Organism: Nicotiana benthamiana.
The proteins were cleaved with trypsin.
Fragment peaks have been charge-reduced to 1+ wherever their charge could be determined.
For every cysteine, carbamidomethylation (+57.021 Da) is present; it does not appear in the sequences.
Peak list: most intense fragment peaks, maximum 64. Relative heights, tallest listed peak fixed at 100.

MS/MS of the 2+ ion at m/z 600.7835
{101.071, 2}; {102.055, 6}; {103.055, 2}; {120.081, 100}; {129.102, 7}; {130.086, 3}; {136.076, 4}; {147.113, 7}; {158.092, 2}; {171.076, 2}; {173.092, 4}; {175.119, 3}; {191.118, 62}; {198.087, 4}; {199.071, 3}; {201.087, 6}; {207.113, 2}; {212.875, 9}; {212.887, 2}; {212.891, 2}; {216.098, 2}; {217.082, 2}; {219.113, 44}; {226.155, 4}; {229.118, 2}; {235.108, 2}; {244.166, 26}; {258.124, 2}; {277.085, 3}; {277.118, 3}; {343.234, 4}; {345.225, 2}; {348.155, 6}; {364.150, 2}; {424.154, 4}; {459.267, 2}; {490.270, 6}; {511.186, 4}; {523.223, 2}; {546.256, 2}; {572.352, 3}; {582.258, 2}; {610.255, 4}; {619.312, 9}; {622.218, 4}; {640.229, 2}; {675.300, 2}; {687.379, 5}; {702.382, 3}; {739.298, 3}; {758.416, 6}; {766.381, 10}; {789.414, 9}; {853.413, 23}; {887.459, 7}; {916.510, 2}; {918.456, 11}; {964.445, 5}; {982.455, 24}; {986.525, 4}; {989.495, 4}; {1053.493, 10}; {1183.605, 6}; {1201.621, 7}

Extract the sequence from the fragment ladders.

The precursor at m/z 600.7835 with charge 2+ has a neutral mass of 1199.552 Da.

Take water plus a proton (19.018) as the start and read the y series from the C-terminus:
y1 147.113: +128.095 = K
y2 244.166: +97.053 = P
y3 343.234: +99.068 = V
y4 490.270: +147.036 = M(+15.99)
y5 619.312: +129.042 = E
y6 766.381: +147.069 = F
y7 853.413: +87.032 = S
y8 982.455: +129.042 = E
y9 1053.493: +71.038 = A
Last y -> MH+ (whole peptide): 147.07 = F

Beginning at a proton (1.007), read the b ions from the N-terminus:
b2 219.113: +218.106 = a gap consistent with A + F
b3 348.155: +129.042 = E
b5 582.258: +234.103 = a gap consistent with A + Y, or F + S, or H + P

Assigned peptide FAESFEM[Oxidation]VPK, theoretical mass 1199.553 Da.

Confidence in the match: near certain, 99%
Marked peaks: 102.055 -> imm. E | 120.081 -> imm. F | 129.102 -> y1-H2O | 130.086 -> y1-NH3 | 147.113 -> y1 | 173.092 -> internal AE-CO | 191.118 -> a2 | 199.071 -> internal ES-H2O | 201.087 -> internal AE | 207.113 -> internal SF-CO | 217.082 -> internal ES | 219.113 -> b2 | 226.155 -> y2-H2O | 235.108 -> internal SF | 244.166 -> y2 | 277.085 -> internal EM[Oxidation] | 277.118 -> internal FE | 343.234 -> y3 | 348.155 -> b3 | 364.150 -> internal ESF | 424.154 -> internal FEM[Oxidation] | 490.270 -> y4 | 511.186 -> internal SFEM[Oxidation] | 523.223 -> internal FEM[Oxidation]V | 582.258 -> b5 | 619.312 -> y5 | 702.382 -> y6-CH4SO | 766.381 -> y6 | 789.414 -> y7-CH4SO | 853.413 -> y7 | 918.456 -> y8-CH4SO | 964.445 -> y8-H2O | 982.455 -> y8 | 989.495 -> y9-CH4SO | 1053.493 -> y9